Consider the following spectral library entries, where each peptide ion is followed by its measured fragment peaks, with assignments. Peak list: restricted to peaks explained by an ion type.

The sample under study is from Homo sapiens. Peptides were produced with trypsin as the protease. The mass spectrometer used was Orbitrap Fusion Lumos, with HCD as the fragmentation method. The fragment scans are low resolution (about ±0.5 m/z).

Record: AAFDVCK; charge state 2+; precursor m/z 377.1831
115.18 60 a2
120.21 58 immonium F
129.13 37 y1-H2O
143.18 33 b2
147.12 27 y1
232.14 10 y2-H2O
250.16 60 y2
262.14 100 a3
306.14 5 y5 2+
332.16 8 y3-NH3
349.22 34 y3
350.22 7 y3 isotope
447.15 4 y4-NH3
464.21 29 y4
465.15 10 y4 isotope
611.30 33 y5
612.26 11 y5 isotope
682.29 13 y6
683.30 5 y6 isotope
Confidence in the match: 99%

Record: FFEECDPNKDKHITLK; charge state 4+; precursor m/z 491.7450
120.10 100 immonium F
129.14 16 y1-H2O
147.11 12 y1
267.16 29 a2
277.20 8 b2-H2O or b4 2+
295.15 7 b2
361.25 9 y3
370.31 8 y6 2+
398.73 17 y10 3+
474.24 8 y4
549.10 6 y9 2+
597.32 25 y10 2+
611.44 7 y5
762.11 9 y13-H2O 2+
771.15 21 y13 2+ or b6
835.55 8 y14 2+
Confidence in the match: 99%